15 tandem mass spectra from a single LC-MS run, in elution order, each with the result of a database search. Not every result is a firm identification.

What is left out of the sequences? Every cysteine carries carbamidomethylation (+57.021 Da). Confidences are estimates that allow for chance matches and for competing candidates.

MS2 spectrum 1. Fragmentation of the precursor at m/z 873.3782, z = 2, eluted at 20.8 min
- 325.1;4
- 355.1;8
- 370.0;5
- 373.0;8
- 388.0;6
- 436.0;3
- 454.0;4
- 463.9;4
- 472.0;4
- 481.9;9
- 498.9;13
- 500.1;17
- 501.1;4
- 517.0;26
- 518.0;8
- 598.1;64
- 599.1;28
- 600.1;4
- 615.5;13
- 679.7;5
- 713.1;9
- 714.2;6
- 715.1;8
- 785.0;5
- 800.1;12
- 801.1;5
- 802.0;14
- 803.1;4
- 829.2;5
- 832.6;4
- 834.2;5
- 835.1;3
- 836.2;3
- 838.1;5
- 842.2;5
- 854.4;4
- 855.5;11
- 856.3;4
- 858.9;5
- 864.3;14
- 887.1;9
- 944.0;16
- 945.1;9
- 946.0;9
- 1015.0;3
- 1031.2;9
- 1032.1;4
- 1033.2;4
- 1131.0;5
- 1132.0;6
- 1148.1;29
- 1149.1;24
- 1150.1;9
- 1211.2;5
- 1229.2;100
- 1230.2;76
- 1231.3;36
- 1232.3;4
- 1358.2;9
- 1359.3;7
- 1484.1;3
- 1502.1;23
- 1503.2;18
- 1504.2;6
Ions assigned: 370.0 b4-H2O, 373.0 y3, 388.0 b4, 498.9 b5-H2O, 500.1 b5-NH3, 517.0 b5, 518.0 b5 iso1, 598.1 y5, 599.1 y5 iso1, 615.5 y12++, 679.7 y13++, 713.1 y6, 715.1 b7, 785.0 b8-NH3, 800.1 y7, 802.0 b8, 803.1 b8 iso1, 842.2 b9-NH3, 858.9 b9, 864.3 prec-H2O++, 887.1 y8, 944.0 y9, 945.1 y9 iso1, 1015.0 b11-H2O, 1031.2 y10, 1032.1 y10 iso1, 1033.2 b11, 1131.0 b12-NH3, 1148.1 b12, 1149.1 b12 iso1, 1211.2 y12-H2O, 1229.2 y12, 1230.2 y12 iso1, 1358.2 y13, 1359.3 y13 iso1, 1502.1 b15, 1503.2 b15 iso1
Call: SGNEEPTSGSSDPQEPK (high, 99%)

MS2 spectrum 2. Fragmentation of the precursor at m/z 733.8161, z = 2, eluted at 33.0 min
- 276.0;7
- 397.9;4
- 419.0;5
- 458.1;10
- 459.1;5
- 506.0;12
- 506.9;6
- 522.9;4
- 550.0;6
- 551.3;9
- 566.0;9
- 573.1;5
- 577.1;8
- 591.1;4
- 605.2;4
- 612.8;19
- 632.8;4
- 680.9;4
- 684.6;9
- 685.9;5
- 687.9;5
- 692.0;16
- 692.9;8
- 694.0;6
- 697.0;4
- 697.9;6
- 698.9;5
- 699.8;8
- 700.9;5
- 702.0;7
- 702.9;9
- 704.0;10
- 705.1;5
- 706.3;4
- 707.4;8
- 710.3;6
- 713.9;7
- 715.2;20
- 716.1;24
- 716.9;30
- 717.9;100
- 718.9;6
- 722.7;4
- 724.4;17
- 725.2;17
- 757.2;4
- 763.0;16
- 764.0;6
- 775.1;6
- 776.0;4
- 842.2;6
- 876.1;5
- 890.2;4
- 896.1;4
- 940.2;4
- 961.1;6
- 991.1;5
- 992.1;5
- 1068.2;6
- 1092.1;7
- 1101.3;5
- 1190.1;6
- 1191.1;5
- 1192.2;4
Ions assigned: 419.0 y3, 506.0 y4, 573.1 b6-H2O, 577.1 y5, 591.1 b6, 692.0 y6, 692.9 y6 iso1, 704.0 b7, 705.1 b7 iso1, 724.4 prec-H2O++, 757.2 b8-H2O, 763.0 y7, 764.0 y7 iso1, 775.1 b8, 776.0 b8 iso1, 890.2 b9, 961.1 b10, 991.1 y9
Call: DSATTDLADASDER (high, 99%)

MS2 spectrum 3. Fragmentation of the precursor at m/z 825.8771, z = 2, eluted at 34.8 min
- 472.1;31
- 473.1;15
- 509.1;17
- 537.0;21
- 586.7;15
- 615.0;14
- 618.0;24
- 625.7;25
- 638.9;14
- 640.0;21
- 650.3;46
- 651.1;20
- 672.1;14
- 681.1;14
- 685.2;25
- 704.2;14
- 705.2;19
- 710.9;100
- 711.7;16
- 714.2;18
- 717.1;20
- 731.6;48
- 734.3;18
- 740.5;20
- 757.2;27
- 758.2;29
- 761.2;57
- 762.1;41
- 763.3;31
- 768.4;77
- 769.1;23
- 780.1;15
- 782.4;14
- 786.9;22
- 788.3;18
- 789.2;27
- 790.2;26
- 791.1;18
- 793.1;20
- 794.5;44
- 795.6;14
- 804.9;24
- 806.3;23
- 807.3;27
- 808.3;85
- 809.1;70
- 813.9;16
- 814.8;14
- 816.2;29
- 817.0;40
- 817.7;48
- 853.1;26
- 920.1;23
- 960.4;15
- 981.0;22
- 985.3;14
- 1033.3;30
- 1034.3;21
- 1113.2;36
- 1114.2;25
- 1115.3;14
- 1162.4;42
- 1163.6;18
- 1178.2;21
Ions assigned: 618.0 b5, 650.3 y11++, 806.3 y7, 817.0 prec-H2O++, 817.7 prec-NH3++, 920.1 y8, 1033.3 y9, 1034.3 y9 iso1, 1162.4 y10, 1163.6 y10 iso1
Call: TSYHELNQMAEEAK (fairly high, 90%)

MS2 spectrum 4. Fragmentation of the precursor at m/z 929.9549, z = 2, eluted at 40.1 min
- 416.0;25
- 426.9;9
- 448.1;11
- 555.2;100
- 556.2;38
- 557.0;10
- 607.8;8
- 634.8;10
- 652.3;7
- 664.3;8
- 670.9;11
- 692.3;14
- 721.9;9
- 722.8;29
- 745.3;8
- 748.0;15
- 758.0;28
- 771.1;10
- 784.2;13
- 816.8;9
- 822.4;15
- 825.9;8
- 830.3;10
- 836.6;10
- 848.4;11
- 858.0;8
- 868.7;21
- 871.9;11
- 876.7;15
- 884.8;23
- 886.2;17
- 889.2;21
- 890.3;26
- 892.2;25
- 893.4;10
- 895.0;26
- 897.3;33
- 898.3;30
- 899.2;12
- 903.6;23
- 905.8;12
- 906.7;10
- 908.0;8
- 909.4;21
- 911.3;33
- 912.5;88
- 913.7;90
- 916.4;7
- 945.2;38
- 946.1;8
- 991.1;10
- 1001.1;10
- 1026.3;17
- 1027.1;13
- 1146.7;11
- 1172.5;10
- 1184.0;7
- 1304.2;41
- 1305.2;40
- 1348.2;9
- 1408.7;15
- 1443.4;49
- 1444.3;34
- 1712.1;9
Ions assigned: 416.0 b4, 555.2 y5, 556.2 y5 iso1, 652.3 y6-H2O, 771.1 y7, 784.2 b8-NH3, 858.0 y8, 886.2 a9, 945.2 y9, 946.1 y9 iso1, 1001.1 b10, 1304.2 b13, 1305.2 b13 iso1, 1443.4 y14, 1444.3 y14 iso1
Call: DTQAPSNSLSSTDPPTLK (fairly high, 90%)

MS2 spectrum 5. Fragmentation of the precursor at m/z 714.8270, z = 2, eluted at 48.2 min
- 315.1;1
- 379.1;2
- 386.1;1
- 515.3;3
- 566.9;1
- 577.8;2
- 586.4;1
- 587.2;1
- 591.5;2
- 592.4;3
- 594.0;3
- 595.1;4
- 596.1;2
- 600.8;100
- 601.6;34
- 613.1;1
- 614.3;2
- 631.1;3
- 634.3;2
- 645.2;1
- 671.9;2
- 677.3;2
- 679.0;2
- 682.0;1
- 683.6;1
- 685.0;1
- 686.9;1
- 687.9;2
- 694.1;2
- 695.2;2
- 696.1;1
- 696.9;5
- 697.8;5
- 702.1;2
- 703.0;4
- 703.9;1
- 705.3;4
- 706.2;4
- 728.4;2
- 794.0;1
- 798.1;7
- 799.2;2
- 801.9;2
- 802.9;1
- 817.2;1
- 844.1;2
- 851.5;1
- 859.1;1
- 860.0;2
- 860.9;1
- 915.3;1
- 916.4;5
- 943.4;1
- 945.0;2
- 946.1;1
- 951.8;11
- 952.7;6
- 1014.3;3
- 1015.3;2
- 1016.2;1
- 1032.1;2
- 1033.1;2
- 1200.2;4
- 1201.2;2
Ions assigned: 594.0 y5, 600.8 y11++, 631.1 b6, 687.9 b7, 798.1 y7, 799.2 y7 iso1, 945.0 y8, 946.1 y8 iso1, 1014.3 y9-H2O, 1032.1 y9, 1200.2 y11, 1201.2 y11 iso1
Call: EVPASFGFDTACK (high, 99%)

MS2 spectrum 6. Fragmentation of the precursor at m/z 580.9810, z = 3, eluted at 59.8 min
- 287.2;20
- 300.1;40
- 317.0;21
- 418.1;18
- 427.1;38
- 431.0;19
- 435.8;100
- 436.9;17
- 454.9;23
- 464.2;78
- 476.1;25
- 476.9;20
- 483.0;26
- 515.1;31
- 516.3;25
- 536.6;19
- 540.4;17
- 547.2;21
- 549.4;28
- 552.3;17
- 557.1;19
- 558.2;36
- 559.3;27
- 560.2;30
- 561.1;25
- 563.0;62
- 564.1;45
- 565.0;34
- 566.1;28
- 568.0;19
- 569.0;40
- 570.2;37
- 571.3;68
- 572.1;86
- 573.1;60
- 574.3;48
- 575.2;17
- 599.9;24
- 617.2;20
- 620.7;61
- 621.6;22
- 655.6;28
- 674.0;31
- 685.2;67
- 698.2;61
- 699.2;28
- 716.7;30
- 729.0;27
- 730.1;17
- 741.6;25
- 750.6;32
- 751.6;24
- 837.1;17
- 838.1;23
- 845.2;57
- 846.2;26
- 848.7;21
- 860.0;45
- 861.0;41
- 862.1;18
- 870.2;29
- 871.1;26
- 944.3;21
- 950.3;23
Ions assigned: 287.2 y5++, 464.2 y9++, 476.1 y4, 515.1 y10++, 571.3 y11++, 620.7 y12++
Call: EGGSAVVLTGPVTPPGFR (fairly high, 90%)

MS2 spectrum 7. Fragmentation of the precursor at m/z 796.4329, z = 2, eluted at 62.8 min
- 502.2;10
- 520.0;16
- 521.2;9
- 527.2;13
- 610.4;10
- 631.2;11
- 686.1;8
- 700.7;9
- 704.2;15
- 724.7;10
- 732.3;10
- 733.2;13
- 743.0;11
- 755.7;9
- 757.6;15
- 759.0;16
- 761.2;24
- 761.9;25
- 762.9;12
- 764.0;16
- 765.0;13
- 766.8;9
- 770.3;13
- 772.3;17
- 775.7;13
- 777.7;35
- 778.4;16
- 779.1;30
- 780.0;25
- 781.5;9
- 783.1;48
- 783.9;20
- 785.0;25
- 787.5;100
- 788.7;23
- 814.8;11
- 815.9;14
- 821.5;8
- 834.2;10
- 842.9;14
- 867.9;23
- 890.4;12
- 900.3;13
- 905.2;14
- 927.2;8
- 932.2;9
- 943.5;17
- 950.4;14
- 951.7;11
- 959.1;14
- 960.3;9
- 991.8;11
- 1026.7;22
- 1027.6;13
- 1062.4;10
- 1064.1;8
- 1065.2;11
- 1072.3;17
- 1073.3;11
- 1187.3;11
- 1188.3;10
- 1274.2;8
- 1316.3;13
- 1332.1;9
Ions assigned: 502.2 y4, 520.0 b4, 631.2 y5, 732.3 y6, 787.5 prec-H2O++, 959.1 y8, 960.3 y8 iso1, 1072.3 y9 or b9-H2O, 1187.3 y10, 1188.3 y10 iso1, 1316.3 y11
Call: KFEDLNLTEELLK (high, 99%)

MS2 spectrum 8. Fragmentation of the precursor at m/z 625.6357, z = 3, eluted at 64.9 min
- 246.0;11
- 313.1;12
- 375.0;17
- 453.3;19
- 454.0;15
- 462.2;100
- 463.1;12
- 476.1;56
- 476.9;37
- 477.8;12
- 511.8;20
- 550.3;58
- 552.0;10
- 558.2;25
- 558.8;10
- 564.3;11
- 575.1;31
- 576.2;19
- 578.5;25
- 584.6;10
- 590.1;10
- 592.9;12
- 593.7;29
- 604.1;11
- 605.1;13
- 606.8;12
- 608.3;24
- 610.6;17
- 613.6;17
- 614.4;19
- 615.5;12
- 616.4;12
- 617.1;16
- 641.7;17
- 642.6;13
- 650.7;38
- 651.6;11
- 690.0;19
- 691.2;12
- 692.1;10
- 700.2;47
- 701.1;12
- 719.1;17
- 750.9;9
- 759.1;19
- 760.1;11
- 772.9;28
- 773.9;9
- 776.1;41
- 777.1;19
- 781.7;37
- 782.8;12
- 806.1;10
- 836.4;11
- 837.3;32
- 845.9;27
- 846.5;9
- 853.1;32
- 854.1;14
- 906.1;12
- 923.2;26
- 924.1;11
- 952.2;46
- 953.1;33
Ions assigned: 246.0 y2, 313.1 b3, 375.0 y3, 462.2 y8++, 476.1 y4 or b4, 476.9 b8++, 511.8 y9++, 550.3 b9++, 575.1 b5, 578.5 b10++, 605.1 y5, 650.7 y11++, 690.0 b6, 700.2 y12++ or b12++, 719.1 y6, 750.9 b13++, 759.1 y7-NH3, 760.1 y7-NH3 iso1, 776.1 y7, 777.1 y7 iso1, 781.7 y13++, 845.9 y14++, 853.1 b7, 854.1 b7 iso1, 923.2 y8, 924.1 y8 iso1, 952.2 b8, 953.1 b8 iso1
Call: ALQYVDYVFGNETEAR (high, 99%)

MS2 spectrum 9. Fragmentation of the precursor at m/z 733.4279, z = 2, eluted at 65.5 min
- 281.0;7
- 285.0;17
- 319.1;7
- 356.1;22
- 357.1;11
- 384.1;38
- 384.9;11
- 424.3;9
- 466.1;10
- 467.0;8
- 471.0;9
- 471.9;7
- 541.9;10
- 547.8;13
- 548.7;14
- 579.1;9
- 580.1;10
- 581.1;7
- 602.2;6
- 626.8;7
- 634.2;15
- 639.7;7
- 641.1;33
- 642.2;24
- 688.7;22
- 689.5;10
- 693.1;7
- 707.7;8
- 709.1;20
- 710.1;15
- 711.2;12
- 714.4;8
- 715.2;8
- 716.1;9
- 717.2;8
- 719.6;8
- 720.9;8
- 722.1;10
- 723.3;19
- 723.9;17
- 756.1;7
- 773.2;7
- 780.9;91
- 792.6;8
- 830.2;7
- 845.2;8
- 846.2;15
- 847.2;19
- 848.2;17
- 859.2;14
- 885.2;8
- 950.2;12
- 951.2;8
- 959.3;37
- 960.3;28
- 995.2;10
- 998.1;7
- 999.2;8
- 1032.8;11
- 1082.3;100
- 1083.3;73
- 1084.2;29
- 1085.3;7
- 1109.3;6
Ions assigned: 285.0 b3, 356.1 a4, 384.1 b4, 384.9 b4 iso1, 541.9 y10++, 693.1 b7, 773.2 y7, 1082.3 y10, 1083.3 y10 iso1, 1109.3 b11
Call: VANVPIVMGVELPK (medium, 80%); something unlisted (very low, 20%)

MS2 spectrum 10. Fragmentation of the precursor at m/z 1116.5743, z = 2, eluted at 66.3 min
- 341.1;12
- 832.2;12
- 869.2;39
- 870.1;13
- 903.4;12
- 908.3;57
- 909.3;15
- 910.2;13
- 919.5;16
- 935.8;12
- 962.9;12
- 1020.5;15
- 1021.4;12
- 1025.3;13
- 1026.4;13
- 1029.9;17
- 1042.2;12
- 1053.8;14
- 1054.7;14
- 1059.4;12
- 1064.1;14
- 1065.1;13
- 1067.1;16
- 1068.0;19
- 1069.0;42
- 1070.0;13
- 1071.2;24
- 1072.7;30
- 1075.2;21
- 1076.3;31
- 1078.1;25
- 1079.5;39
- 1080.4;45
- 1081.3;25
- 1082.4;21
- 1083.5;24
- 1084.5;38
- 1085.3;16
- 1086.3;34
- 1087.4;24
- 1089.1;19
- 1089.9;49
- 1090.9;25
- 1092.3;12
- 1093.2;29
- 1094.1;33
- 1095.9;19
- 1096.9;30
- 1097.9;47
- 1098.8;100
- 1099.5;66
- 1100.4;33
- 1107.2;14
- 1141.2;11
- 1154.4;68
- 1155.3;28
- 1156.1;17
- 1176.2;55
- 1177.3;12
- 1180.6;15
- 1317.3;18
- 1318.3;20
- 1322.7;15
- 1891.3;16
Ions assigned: 341.1 y3, 869.2 y8, 870.1 y8 iso1, 1064.1 y20-H2O++, 1078.1 b10, 1083.5 y10, 1154.4 y11, 1155.3 y11 iso1, 1317.3 y12
Call: SGTLTVDLQYADVSELQAPPK (low, 60%); something unlisted (low, 40%)

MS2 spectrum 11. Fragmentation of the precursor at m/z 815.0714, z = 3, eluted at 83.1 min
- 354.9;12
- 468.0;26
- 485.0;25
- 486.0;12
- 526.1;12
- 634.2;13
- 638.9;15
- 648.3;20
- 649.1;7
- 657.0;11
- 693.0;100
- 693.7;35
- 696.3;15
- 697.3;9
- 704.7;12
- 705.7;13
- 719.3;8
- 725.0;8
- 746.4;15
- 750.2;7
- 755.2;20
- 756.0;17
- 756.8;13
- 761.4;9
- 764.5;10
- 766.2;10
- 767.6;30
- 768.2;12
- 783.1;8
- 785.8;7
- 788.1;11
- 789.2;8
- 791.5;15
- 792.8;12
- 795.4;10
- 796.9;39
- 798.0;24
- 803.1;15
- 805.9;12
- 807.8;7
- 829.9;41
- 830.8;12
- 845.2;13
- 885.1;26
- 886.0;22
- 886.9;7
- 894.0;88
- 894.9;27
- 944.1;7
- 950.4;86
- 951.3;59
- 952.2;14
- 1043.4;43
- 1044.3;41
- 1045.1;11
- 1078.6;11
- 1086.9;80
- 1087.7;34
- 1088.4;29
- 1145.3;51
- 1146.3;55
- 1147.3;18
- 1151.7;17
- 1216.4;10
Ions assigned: 634.2 y16+++ or y11++, 693.7 b13++, 696.3 y6-H2O or y17+++, 725.0 y18+++, 750.2 b14++, 756.8 y13++, 829.9 y14++, 845.2 y7, 894.0 y15++, 950.4 y16++, 1043.4 y17++, 1086.9 y18++
Call: AAGASWIQFDEPLLVMDLDSHK (fairly high, 90%)

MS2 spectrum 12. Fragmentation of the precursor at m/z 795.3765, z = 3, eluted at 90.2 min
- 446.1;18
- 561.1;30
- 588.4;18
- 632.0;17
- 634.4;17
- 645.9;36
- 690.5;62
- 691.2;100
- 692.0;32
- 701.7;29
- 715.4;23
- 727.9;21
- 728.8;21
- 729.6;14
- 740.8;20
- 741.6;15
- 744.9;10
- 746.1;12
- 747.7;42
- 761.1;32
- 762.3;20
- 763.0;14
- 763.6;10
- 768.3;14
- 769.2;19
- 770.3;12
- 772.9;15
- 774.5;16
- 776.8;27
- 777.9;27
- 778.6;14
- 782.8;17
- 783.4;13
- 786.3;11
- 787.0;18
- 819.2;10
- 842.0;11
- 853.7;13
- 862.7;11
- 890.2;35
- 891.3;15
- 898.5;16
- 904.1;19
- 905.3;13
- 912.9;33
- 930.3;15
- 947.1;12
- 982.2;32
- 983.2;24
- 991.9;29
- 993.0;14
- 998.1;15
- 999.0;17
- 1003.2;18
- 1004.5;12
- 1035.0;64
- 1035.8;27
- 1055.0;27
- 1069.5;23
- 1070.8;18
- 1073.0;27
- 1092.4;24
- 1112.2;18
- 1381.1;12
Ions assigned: 446.1 y4 or b5, 561.1 y5, 632.0 y11++ or y6, 691.2 b8 or b14++, 740.8 y13++, 747.7 b15++, 761.1 y7, 762.3 y7 iso1, 890.2 y8, 891.3 y8 iso1, 912.9 y16++, 1003.2 y9, 1055.0 b21++ or y20-H2O++, 1092.4 y21++
Call: SLGSTGGMNVFAQMIEEADGLEK (fairly high, 90%)

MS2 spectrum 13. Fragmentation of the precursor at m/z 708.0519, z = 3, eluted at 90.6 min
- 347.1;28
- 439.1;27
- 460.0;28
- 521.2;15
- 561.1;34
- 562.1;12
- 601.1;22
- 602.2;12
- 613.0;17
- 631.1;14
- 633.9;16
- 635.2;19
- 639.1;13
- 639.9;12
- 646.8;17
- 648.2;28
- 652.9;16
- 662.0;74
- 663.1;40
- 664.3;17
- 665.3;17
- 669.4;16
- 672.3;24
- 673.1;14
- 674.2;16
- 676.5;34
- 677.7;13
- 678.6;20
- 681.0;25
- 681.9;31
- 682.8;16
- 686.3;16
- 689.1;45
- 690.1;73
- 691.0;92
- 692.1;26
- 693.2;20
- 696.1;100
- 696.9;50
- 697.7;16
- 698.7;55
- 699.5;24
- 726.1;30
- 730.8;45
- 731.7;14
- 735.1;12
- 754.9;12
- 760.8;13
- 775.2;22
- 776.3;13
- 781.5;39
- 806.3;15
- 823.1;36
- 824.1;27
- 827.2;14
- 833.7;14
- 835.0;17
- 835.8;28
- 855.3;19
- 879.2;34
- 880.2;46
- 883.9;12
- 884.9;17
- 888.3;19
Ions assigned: 347.1 y3, 460.0 y4, 561.1 y5, 562.1 y5 iso1, 648.2 y12++, 662.0 y6, 663.1 y6 iso1, 674.2 b13++, 698.7 y13++, 726.1 b7, 730.8 b14++, 775.2 y7, 776.3 y7 iso1, 781.5 b15++, 827.2 b8, 855.3 y16++, 888.3 b17++
Call: ISLVEALTGYTAQITTLDGR (high, 99%)

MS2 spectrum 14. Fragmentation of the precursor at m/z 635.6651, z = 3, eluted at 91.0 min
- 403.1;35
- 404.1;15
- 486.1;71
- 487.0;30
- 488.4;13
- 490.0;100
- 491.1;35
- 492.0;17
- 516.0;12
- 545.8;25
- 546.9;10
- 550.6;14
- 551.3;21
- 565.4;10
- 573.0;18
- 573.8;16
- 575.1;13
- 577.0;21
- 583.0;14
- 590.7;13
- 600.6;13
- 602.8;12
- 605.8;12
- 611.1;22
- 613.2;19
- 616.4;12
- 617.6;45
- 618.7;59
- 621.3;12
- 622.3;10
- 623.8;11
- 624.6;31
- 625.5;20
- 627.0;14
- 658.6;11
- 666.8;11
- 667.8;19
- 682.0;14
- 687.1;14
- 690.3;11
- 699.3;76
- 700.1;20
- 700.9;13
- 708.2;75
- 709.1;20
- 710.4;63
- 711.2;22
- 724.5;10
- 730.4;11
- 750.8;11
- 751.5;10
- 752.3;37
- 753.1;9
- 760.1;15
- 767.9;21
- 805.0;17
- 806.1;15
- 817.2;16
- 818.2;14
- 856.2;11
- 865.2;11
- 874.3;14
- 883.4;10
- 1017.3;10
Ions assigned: 403.1 y3, 486.1 b5, 487.0 b5 iso1, 490.0 y4, 491.1 y4 iso1, 618.7 y11++, 666.8 y12++, 690.3 y6, 699.3 b14-H2O++, 708.2 b14++, 710.4 y13++, 752.3 b15++, 817.2 b8 or y15++, 874.3 b9
Call: SALDVSPFGLIDSLSPMR (high, 99%)

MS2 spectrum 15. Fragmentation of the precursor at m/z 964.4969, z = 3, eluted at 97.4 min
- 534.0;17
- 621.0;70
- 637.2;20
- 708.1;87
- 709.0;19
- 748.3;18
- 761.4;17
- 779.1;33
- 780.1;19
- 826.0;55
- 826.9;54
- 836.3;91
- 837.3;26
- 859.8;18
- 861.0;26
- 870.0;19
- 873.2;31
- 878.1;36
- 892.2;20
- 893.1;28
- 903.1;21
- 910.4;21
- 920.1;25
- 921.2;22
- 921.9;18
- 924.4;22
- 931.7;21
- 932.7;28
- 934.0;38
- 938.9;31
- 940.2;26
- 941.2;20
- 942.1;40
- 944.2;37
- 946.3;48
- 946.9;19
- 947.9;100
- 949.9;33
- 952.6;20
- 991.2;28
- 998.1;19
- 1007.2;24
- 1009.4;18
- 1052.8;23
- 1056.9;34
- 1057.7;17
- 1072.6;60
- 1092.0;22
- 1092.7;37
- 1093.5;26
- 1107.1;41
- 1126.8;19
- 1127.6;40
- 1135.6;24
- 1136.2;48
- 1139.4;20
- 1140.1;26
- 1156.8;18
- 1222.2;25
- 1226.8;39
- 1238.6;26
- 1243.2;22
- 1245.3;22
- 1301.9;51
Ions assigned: 534.0 y4, 621.0 y5, 708.1 y6, 709.0 y6 iso1, 779.1 y7, 780.1 y7 iso1, 836.3 b19++, 873.2 b10, 878.1 y8, 893.1 b20++, 1007.2 b23++, 1056.9 b24++, 1092.7 b25++, 1126.8 b26-H2O++, 1136.2 b26++, 1226.8 b28-H2O++, 1301.9 b29++
Call: SAGITSDVAASALVGASNVLGTAVASSLMDR (fairly high, 90%)

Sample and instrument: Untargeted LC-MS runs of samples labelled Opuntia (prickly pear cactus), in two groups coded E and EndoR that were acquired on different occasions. Protease: trypsin. Precursors were fragmented using CID. Fragment m/z values are accurate only to about 0.5.